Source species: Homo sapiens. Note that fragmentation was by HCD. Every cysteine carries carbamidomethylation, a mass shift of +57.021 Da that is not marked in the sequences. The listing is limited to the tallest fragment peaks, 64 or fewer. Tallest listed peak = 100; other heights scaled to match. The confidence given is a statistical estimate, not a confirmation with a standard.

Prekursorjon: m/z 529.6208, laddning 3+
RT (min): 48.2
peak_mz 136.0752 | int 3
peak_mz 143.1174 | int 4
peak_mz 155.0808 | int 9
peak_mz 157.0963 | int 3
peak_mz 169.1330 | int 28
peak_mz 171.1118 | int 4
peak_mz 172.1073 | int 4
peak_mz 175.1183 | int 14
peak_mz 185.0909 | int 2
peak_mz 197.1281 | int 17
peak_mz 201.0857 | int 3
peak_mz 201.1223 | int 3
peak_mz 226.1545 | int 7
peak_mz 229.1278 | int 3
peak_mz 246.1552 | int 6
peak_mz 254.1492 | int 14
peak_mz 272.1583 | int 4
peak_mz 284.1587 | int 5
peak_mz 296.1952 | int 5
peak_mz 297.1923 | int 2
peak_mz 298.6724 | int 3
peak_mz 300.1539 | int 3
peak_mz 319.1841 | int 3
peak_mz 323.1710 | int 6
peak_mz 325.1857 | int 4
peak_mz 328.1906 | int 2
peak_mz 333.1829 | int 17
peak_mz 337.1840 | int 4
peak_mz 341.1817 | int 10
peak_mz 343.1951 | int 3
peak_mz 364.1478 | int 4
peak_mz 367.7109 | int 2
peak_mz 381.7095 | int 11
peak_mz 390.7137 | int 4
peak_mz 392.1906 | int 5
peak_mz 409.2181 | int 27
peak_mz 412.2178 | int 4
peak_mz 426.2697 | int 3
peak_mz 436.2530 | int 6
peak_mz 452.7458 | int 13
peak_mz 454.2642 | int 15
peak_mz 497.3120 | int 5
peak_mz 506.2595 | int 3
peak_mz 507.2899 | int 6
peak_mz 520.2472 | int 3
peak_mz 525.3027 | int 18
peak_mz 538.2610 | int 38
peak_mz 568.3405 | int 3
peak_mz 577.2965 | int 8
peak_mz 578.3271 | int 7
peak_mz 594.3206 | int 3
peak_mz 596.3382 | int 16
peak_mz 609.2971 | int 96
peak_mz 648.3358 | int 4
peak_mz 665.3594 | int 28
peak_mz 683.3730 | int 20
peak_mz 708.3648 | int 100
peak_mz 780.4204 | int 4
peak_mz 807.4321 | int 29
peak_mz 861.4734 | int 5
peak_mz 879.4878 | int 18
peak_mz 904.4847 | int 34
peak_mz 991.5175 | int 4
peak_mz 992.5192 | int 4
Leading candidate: PGVSLAASPVVAEYAR
Posterior probability: 0.99
Formula: C71H115N19O22; Monoisotopic mass: 1585.8464 Da; Explained intensity: 89%; Bonds covered: 14 of 15; Protein match: Lck-interacting transmembrane adapter 1 (LIME1, Q9H400); Taxon: Homo sapiens; Observed mass: 1585.841 Da; Order not shown by the fragments: P1-G2
Ion assignments: 175.1183 y1+, 246.1552 y2+, 409.2181 y3+, 538.2610 y4+, 609.2971 y5+, 708.3648 y6+, 807.4321 y7+, 904.4847 y8+, 452.7458 y8++, 991.5175 y9+, 155.0808 b2+, 254.1492 b3+, 341.1817 b4+, 454.2642 b5+, 525.3027 b6+, 596.3382 b7+, 683.3730 b8+, 780.4204 b9+, 879.4878 b10+, 229.1278 y2-NH3+, 392.1906 y3-NH3+, 520.2472 y4-H2O+, 323.1710 b4-H2O+, 436.2530 b5-H2O+, 507.2899 b6-H2O+, 578.3271 b7-H2O+, 665.3594 b8-H2O+, 861.4734 b10-H2O+, 226.1545 a3+, 426.2697 a5+, 568.3405 a7+, 143.1174 VA-CO internal, 157.0963 GV internal, 169.1330 PV-CO internal, 171.1118 VA internal, 185.0909 SP internal, 197.1281 PV internal, 201.0857 AE internal, 201.1223 SL internal, 272.1583 SLA internal, 284.1587 SPV internal, 296.1952 PVV internal, 300.1539 VAE internal, 343.1951 SLAA internal, 364.1478 AEY internal, 136.0752 immonium Y, 992.5192 y9+ isotope